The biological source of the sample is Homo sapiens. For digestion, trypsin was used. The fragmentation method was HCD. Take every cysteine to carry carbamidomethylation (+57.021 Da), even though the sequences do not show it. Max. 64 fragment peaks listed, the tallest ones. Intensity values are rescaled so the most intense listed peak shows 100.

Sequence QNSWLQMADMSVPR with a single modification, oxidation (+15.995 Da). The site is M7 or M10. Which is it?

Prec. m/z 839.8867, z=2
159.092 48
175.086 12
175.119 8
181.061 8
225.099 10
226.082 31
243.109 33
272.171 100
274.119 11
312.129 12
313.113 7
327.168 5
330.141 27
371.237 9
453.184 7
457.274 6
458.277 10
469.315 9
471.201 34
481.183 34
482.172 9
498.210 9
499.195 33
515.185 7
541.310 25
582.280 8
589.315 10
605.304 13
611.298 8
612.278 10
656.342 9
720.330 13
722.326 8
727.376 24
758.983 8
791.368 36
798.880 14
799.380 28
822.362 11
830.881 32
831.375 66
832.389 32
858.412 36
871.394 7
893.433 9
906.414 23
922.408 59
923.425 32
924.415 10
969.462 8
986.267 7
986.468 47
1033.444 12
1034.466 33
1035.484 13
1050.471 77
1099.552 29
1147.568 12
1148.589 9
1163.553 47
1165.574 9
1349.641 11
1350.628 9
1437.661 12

y5 at 605.304, y6 at 720.330 and y7 at 791.368 will fit M10 but will not fit M7. With the modification at M10, the peptide reads QNSWLQMADM(+15.99)SVPR.

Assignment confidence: secure
Fragment matches: imm W = 159.092 | y1 = 175.119 | b2-H2O = 225.099 | b2-NH3 = 226.082 | b2 = 243.109 | y2 = 272.171 | int. SW = 274.119 | b3-H2O = 312.129 | b3-NH3 = 313.113 | b3 = 330.141 | y3 = 371.237 | y4 = 458.277 | b4-H2O = 498.210 | b4-NH3 = 499.195 | y5-CH4SO = 541.310 | y10++ = 582.280 | y5 = 605.304 | b5-H2O = 611.298 | b5-NH3 = 612.278 | y6 = 720.330 | y7-CH4SO = 727.376 | y7 = 791.368 | precursor-H2O++ = 830.881 | precursor-NH3++ = 831.375 | y8-CH4SO = 858.412 | y8 = 922.408 | y9-CH4SO = 986.468 | y9-NH3 = 1033.444 | y9 = 1050.471 | y10-CH4SO = 1099.552 | y10 = 1163.553 | y11 = 1349.641